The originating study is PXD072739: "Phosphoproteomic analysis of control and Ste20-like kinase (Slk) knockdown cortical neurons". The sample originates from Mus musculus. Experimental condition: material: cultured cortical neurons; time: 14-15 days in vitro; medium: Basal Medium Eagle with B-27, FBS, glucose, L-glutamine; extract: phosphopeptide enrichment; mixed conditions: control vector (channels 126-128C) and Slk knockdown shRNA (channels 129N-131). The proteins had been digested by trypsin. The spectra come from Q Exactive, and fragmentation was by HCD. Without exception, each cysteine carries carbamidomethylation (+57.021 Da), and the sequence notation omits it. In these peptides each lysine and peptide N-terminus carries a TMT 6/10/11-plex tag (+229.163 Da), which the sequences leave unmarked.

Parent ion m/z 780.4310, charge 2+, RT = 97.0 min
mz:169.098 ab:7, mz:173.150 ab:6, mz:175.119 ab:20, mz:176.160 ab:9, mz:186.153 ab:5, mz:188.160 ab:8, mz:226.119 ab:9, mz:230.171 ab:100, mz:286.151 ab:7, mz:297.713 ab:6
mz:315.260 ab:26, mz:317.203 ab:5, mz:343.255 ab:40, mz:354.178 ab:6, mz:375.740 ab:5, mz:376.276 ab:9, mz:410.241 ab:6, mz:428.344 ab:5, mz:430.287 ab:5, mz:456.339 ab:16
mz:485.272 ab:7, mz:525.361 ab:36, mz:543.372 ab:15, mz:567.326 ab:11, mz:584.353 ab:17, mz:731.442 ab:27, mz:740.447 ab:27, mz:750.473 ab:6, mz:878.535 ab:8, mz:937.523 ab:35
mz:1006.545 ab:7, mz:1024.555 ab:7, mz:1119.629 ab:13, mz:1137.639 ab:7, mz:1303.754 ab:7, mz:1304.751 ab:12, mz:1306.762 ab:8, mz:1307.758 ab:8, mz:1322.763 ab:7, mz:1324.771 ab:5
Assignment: LLS(+79.97)PQQPALQR (prob. 99%)
Mods: phosphorylation on S3
Chemical formula: C63[13C]4H116N18[15N]O21P
Calculated monoisotopic mass: 1558.8435 Da
Precursor mass error: +2.5 ppm
Share of listed intensity explained: 70%
Bond coverage: 5 of 10
Source protein: Myocyte-specific enhancer factor 2D (Mef2d, Q63943)
Taxon: Mus musculus
Measured neutral mass: 1558.847 Da
Order not shown by the fragments: P4-Q6, P7-Q10
Fragment matches: 175.119 = y1, 584.353 = y5, 937.523 = y8, 343.255 = b1, 456.339 = b2, 286.151 = y2-NH3, 567.326 = y5-NH3, 1006.545 = y9-H3PO4, 1119.629 = y10-H3PO4, 525.361 = b3-H3PO4, 750.473 = b5-H3PO4, 878.535 = b6-H3PO4, 315.260 = a1, 428.344 = a2, 731.442 = precursor-H3PO4++, 169.098 = PA internal, 226.119 = PQ internal, 354.178 = PQQ internal, 410.241 = QPAL internal, 230.171 = intact tag